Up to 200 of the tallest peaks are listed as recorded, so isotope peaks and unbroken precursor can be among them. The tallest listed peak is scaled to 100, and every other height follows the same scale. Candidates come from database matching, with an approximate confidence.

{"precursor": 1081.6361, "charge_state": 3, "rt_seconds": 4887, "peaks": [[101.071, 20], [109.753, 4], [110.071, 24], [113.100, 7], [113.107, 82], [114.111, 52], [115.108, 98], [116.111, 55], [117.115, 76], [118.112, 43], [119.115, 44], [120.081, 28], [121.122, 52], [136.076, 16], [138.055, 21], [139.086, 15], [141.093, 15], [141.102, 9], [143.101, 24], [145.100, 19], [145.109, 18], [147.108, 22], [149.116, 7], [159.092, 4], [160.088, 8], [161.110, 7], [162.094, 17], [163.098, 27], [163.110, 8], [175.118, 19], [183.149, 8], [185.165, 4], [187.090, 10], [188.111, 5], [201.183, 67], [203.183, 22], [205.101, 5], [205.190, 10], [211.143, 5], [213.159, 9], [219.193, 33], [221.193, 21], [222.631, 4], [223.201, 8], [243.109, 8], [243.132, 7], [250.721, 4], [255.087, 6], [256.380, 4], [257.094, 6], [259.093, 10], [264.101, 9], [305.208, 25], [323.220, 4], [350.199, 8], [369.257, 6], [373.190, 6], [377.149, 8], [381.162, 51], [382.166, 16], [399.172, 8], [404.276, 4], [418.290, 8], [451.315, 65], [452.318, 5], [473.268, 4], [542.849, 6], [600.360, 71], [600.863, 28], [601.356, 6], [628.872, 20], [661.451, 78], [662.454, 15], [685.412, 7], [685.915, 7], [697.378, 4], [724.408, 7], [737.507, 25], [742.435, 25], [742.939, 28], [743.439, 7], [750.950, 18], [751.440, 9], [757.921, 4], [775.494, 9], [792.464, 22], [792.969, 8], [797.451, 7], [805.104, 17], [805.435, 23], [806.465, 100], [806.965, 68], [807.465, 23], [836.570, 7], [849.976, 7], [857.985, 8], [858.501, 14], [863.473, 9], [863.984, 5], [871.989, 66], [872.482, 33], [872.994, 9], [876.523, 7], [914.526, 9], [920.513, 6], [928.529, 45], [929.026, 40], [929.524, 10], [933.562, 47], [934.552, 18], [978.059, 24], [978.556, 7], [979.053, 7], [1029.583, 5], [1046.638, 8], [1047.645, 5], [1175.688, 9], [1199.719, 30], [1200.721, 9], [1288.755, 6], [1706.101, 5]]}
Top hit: [iTRAQ8plex]-K[iTRAQ8plex]VTFN[Deamidated]GLNQMIVIELGTNPLK[iTRAQ8plex], secure
Modifications: an iTRAQ 8-plex tag on the N-terminus, an iTRAQ 8-plex tag on K1, deamidation on N5 and an iTRAQ 8-plex tag on K21
Molecular formula: C126[13C]21H248N35[15N]3O40S
Calculated monoisotopic mass: 3241.8876 Da
Matched intensity: 63%
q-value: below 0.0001
Organism: Homo sapiens
Measured neutral mass: 3241.886 Da
Residues whose order the peaks leave open: T3-F4, G16-T17, P19-L20
Labelled peaks: 806.465 = b9(2+) | 115.108 = reporter | 113.107 = reporter | 661.451 = y3 | 117.115 = reporter | 600.360 = b5(2+) | 806.965 = b9(2+) M+1 | 871.989 = b10(2+) | 451.315 = y1 | 116.111 = reporter | 114.111 = reporter | 121.122 = reporter | 933.562 = y6 | 928.529 = b11(2+) | 119.115 = reporter | 118.112 = reporter | 929.026 = b11(2+) M+1 | 1199.719 = b5 | 600.863 = b5(2+) M+1 | 742.939 = b8(2+) M+1 | 742.435 = b8(2+) | 305.208 = tag ion | 737.507 = b1 | 978.059 = b12(2+) | 807.465 = b9(2+) M+2 | 628.872 = b6(2+) | 101.071 = imm(Q) | 662.454 = y3 M+1 | 929.524 = b11(2+) M+2 | 1200.721 = b5 M+1 | 775.494 = y4 | 1175.688 = y8 | 213.159 = IV internal | 863.473 = b10-NH3(2+) | 1046.638 = y7 | 183.149 = PL-CO internal | 243.109 = NQ internal | 743.439 = b8(2+) M+2 | 979.053 = b12(2+) M+2 | 978.556 = b12(2+) M+1 | 243.132 = IE internal | 685.412 = b7(2+) | 836.570 = b2 | 797.451 = b9-H2O(2+) | 685.915 = b7(2+) M+1 | 369.257 = b1(2+) | 542.849 = b4(2+) | 1288.755 = y9 | 373.190 = QMI internal | 452.318 = y1 M+1 | 1047.645 = y7 M+1 | 211.143 = PL internal | 185.165 = IV-CO internal

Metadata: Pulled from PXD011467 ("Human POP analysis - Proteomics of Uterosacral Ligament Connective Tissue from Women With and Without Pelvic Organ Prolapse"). Derived from Homo sapiens. Experimental condition: material: uterosacral ligament connective tissue. Protease for the digest: trypsin. Recorded on Q Exactive.